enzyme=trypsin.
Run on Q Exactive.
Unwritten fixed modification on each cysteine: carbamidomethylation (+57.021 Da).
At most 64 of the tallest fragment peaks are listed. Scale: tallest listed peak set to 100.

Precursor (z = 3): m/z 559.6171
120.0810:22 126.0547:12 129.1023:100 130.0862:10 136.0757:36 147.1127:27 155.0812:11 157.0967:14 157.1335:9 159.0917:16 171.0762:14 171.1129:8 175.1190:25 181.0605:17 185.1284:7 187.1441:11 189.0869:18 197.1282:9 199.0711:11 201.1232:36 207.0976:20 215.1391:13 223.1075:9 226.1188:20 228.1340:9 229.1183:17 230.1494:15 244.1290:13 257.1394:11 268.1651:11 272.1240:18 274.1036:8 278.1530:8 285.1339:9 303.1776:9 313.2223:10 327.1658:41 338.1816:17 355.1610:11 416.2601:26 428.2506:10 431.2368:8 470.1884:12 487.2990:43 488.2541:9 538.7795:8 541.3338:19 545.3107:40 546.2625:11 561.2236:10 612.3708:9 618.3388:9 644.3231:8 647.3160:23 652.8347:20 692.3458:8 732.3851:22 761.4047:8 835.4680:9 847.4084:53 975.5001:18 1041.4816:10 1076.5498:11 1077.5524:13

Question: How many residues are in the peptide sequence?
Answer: A total of 15 residues.

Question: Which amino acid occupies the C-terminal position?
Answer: The residue is arginine (R).

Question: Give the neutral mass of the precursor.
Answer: It comes to 1675.829 Da, via (m/z − 1.00728) × 3.

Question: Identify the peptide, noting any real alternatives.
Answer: ESGVDLTKDNMALQR
Match confidence: probable
Also possible: -

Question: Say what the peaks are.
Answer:
175.1190 y1
189.0869 a2
199.0711 b2-H2O
226.1188 internal SGV-H2O
244.1290 internal SGV
272.1240 internal GVD
274.1036 b3
303.1776 y2
355.1610 b4-H2O
416.2601 y3
470.1884 b5-H2O
487.2990 y4
488.2541 y8 2+
538.7795 y9 2+
618.3388 y5
644.3231 y11-NH3 2+
652.8347 y11 2+
732.3851 y6
847.4084 y7
975.5001 y8
1041.4816 b10-H2O
1076.5498 y9
1077.5524 y9 13C

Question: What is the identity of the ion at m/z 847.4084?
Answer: What appears at m/z 847.4084 is y7, namely the last 7 residues (DNMALQR), charge 1+.

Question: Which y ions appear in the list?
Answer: y1, y2, y3, y4, y5, y6, y7, y8, y9 and y11.

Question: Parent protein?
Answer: Stress-70 protein, mitochondrial (hspa9, A0A8C4HGC6), residues 293 to 307; the same sequence is also encoded elsewhere (other genes: 1).

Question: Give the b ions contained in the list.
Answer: b3.